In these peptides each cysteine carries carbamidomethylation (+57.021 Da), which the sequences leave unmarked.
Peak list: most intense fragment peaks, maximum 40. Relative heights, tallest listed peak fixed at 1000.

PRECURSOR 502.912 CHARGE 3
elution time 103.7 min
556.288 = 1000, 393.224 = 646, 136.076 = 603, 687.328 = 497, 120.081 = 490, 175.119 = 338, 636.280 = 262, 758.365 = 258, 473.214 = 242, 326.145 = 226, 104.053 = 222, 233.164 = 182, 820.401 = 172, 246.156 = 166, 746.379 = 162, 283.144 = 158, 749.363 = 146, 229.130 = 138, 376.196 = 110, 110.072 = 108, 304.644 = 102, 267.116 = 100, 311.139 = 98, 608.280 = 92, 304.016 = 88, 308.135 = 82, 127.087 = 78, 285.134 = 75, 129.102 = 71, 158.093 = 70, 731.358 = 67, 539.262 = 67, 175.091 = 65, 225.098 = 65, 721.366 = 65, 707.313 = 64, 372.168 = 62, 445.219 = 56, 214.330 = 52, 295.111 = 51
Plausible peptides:
#1 TSHFYLAMYFAR | 0.99
PTMs: none
Formula: C72H99N17O17S
Calculated monoisotopic mass: 1505.7126 Da
Bonds covered: 9 of 11
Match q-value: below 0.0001
Residues whose order the peaks leave open: T1-H3
Explained peaks:
175.119 → y1
246.156 → y2
393.224 → y3
556.288 → y4
687.328 → y5
758.365 → y6
326.145 → b3
473.214 → b4
636.280 → b5
749.363 → b6
820.401 → b7
158.093 → y1-NH3
229.130 → y2-NH3
376.196 → y3-NH3
539.262 → y4-NH3
308.135 → b3-H2O
731.358 → b6-H2O
445.219 → a4
608.280 → a5
721.366 → a6
225.098 → internal SH
267.116 → internal MY-CO
283.144 → internal FY-CO
285.134 → internal HF
295.111 → internal MY
311.139 → internal FY
372.168 → internal SHF
104.053 → Imm-M
110.072 → Imm-H
120.081 → Imm-F
136.076 → Imm-Y

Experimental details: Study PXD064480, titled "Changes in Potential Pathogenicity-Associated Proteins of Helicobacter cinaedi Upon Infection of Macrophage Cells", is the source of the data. This one is from Helicobacter cinaedi CCUG 18818 = ATCC BAA-847. Sample conditions: strain: ATCC BAA-847. The digesting enzyme was trypsin. Mass spectrometer: Q Exactive HF.